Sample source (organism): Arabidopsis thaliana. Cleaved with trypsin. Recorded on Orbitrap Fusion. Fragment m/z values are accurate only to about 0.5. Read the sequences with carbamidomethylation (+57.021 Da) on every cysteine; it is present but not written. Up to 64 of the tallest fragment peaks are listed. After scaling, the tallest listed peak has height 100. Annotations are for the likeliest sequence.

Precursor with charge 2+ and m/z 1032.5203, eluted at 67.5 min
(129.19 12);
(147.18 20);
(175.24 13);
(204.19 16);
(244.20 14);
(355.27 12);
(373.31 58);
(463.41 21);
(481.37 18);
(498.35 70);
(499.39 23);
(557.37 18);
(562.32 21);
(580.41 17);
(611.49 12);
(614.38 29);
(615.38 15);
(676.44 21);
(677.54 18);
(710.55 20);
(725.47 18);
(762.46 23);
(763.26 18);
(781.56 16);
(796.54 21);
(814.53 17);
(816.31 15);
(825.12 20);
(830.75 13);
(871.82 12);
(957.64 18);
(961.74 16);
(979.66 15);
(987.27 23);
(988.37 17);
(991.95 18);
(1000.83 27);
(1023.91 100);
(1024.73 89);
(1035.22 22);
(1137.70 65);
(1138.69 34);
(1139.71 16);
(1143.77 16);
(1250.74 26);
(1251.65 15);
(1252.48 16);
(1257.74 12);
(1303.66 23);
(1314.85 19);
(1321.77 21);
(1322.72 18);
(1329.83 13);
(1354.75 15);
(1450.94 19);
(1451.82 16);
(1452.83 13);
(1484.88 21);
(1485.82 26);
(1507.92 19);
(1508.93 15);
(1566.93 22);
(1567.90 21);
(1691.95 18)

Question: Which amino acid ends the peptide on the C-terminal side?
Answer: K = lysine.

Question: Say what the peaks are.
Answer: 147.18: y1 +K, 373.31: y3 +PE, 557.37: y5 +PS, 614.38: y6 +G, 562.32: y10(2+), 1354.75: y12 +AC, 1566.93: y14 +IV, 498.35: b4, 611.49: b5 +I, 710.55: b6 +V, 781.56: b7 +A, 1143.77: b10 +CTT, 1303.66: b11 +C, 1507.92: b13 +FG, 1691.95: b15 +PS, 481.37: b4-NH3, 129.19: a1 or y1-H2O, 355.27: a3 or y3-H2O, 1023.91: p-H2O(2+), 499.39: b4+i, 615.38: y6+i, 1508.93: b13+i, 1567.90: y14+i

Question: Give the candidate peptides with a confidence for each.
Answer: {"RLLDIVACTTCFGPSPEK": "secure, 99%"}

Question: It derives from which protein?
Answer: Protein REDUCED CHLOROPLAST COVERAGE 1 (REC1, F4HS99), residues 110 to 127; it is shared, with other genes numbering 4.

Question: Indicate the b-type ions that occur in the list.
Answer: b4, b5, b6, b7, b10, b11, b13 and b15.

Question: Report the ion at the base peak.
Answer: Identity of m/z 1023.91: p-H2O(2+) - the whole peptide after loss of water.